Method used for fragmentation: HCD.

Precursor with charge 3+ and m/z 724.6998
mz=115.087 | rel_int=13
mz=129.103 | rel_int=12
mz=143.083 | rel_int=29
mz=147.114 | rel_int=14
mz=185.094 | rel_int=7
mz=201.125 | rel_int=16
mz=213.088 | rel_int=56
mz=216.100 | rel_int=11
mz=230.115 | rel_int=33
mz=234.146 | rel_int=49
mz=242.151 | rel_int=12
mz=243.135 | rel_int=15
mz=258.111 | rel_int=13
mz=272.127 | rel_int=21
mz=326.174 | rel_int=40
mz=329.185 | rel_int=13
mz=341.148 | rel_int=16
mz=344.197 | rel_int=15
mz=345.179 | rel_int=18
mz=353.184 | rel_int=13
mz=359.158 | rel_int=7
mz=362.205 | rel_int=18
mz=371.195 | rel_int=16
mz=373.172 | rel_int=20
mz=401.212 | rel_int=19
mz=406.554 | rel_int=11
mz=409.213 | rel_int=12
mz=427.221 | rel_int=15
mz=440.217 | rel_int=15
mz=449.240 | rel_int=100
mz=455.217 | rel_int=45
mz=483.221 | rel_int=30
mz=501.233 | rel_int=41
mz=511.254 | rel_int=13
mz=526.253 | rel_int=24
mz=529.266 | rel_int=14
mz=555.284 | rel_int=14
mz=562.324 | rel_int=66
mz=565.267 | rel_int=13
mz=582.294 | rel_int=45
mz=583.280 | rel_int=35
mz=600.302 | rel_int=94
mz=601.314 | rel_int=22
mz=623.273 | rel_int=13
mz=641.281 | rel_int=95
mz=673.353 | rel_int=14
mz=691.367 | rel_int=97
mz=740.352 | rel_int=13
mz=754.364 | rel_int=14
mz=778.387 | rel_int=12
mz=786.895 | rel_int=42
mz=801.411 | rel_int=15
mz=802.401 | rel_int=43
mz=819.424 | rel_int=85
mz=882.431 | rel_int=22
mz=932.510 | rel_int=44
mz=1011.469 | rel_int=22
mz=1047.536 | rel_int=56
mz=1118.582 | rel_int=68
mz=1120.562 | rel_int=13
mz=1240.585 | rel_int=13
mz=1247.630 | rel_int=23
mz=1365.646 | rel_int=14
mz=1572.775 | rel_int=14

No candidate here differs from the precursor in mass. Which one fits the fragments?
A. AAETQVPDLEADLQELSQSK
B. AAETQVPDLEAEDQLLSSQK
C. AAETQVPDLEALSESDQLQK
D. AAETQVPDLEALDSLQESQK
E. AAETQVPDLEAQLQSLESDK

Candidate A.

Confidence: 0.99
What each peak is: a2 = 115.087; y1-18 = 129.103; b2 = 143.083; y1 = 147.114; int. PD-28 = 185.094; int. LS = 201.125; int. PD = 213.088; int. SQ = 216.100; int. TQ = 230.115; y2 = 234.146; int. LQ = 242.151; int. LE = 243.135; int. QE = 258.111; b3 = 272.127; int. PDL = 326.174; int. TQV = 329.185; int. ETQ-18 = 341.148; y3-18 = 344.197; y3-17 = 345.179; int. LQE-18 = 353.184; int. ETQ = 359.158; y3 = 362.205; int. LQE = 371.195; b4 = 373.172; y7-18^2 = 401.212; int. QVPD = 440.217; y4 = 449.240; int. PDLE = 455.217; b5-18 = 483.221; b5 = 501.233; int. PDLEA = 526.253; y5 = 562.324; b6-18 = 582.294; b6-17 = 583.280; b6 = 600.302; int. PDLEAD = 641.281; y6-18 = 673.353; y6 = 691.367; y14-17^2 = 778.387; y14^2 = 786.895; y7-18 = 801.411; y7-17 = 802.401; y7 = 819.424; y8 = 932.510; y9 = 1047.536; y10 = 1118.582; b12 = 1240.585; y11 = 1247.630; y14 = 1572.775